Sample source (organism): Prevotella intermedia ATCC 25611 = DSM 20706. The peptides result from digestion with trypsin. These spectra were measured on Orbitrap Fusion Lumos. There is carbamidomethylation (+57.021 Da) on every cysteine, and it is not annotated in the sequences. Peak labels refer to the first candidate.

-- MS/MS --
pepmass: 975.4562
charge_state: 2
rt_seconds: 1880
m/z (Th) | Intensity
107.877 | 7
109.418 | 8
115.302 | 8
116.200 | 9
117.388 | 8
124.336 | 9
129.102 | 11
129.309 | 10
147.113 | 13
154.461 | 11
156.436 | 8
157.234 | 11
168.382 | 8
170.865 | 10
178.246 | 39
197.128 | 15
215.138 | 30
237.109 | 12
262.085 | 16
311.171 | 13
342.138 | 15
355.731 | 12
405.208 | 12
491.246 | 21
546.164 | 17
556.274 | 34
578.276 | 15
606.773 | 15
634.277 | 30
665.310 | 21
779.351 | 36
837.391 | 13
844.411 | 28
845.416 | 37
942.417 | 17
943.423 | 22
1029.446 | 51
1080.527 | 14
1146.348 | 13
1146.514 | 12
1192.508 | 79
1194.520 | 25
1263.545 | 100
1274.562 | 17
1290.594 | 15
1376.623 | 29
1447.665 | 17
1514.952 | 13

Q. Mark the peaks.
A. {"147.113": "y1", "491.246": "y5", "578.276": "y6", "665.310": "y7", "779.351": "y8", "942.417": "y9", "1029.446": "y10", "1192.508": "y11", "1263.545": "y12", "1376.623": "y13", "1447.665": "y14", "215.138": "b2", "129.102": "y1-H2O", "197.128": "b2-H2O", "311.171": "b3-H2O", "556.274": "b6-H2O"}

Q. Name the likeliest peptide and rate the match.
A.
#1 LTNSSAIAYSYNSSSADAK	0.99

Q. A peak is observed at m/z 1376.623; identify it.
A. m/z 1376.623 is due to y13, that is, the last 13 residues (IAYSYNSSSADAK), charge 1+.